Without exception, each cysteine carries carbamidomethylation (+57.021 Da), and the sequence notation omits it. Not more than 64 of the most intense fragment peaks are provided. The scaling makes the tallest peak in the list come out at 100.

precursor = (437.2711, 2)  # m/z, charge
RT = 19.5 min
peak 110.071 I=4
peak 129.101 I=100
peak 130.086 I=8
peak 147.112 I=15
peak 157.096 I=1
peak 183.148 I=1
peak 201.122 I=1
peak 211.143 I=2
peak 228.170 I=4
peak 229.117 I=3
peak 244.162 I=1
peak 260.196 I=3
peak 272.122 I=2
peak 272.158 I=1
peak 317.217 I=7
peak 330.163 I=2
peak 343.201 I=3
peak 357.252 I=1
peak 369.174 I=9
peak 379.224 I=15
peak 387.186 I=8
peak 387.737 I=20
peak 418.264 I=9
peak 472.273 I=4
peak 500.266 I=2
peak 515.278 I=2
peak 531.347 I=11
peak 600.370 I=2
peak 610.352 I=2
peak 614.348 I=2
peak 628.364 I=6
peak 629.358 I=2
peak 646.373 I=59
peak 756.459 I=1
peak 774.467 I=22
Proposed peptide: VKDLTGIK (firm, 99%)
PTMs: none
Theoretical neutral mass: 872.5331 Da
Cleavages seen: 7 of 7
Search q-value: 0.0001
Precursor neutral mass: 872.528 Da
Order taken from the database: none
Assignments: 129.101 (y1-H2O); 130.086 (y1-NH3); 147.112 (y1); 201.122 (y4-NH3++); 211.143 (b2-NH3); 228.170 (b2); 229.117 (int. DL); 260.196 (y2); 272.158 (int. LTG); 317.217 (y3); 330.163 (int. DLT); 379.224 (y7-NH3++); 387.186 (int. DLTG); 387.737 (y7++); 418.264 (y4); 531.347 (y5); 614.348 (b6); 628.364 (y6-H2O); 646.373 (y6); 756.459 (y7-H2O); 774.467 (y7)

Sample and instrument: Peptides were generated by digestion with trypsin. Which instrument and fragmentation? Orbitrap Exploris 480 and HCD.